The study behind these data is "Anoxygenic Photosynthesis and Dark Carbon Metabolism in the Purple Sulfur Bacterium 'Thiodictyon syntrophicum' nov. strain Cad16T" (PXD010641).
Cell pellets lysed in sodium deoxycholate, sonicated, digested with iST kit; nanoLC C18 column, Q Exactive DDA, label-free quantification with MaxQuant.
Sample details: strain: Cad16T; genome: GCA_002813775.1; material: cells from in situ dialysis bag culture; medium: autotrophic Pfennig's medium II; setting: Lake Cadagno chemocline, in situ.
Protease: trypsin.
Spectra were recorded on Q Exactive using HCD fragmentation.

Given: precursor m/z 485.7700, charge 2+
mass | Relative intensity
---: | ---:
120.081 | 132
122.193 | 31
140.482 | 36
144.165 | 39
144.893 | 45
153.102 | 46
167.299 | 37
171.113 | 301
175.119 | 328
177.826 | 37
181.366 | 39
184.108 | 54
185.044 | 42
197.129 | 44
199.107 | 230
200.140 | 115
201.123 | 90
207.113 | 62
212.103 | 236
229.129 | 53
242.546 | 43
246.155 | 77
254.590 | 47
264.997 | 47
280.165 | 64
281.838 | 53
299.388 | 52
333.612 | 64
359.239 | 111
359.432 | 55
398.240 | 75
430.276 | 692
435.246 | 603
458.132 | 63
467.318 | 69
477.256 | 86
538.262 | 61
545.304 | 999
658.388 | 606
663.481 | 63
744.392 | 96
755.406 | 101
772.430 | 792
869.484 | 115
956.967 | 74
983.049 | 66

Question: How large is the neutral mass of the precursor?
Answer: First m/z − 1.00728, then × 2: 969.525 Da.

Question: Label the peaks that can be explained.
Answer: {"171.11": "a2", "175.12": "y1", "184.11": "int. PN-CO", "199.11": "b2", "212.10": "int. PN", "229.13": "y2-NH3", "246.16": "y2", "359.24": "y3", "430.28": "y4", "435.25": "y8(2+)", "477.26": "precursor-NH3(2+)", "545.30": "y5", "658.39": "y6", "755.41": "y7-NH3", "772.43": "y7", "869.48": "y8"}

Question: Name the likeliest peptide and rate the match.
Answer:
* TPNIDALAR (99%)

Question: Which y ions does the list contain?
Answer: y1, y2, y3, y4, y5, y6, y7 and y8.

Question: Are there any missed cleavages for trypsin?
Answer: Missed sites: 0.